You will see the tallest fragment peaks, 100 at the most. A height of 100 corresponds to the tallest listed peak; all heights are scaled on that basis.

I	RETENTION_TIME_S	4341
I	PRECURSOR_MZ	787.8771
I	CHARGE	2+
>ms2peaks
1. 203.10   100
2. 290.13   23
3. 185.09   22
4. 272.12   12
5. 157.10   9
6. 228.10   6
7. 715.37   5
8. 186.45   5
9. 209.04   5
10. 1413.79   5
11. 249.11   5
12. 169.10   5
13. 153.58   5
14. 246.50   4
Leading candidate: GTSLENLEADGVVSPS
ID confidence: 0.60
Competing matches: none of these, probability 0.40
Precursor neutral mass: 1573.740 Da
Ion assignments:
* 157.10 = GV internal
* 185.09 = y2-H2O
* 203.10 = y2
* 228.10 = b3-H2O
* 272.12 = y3-H2O
* 290.13 = y3
* 715.37 = b7

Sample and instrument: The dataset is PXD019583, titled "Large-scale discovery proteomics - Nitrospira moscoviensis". The sample was prepared from Nitrospira moscoviensis. The sample: run type: fraction series; strain: M-1; genome: NZ_CP011801.1; material: cells; medium: NOB mineral salts medium with nitrite; setting: membrane bioreactor, steady state; extract: soluble protein fraction, high pH reversed-phase fractionated; fraction: high pH fraction 2. Protein digestion was performed with trypsin. Tandem mass spectra were obtained on Q Exactive.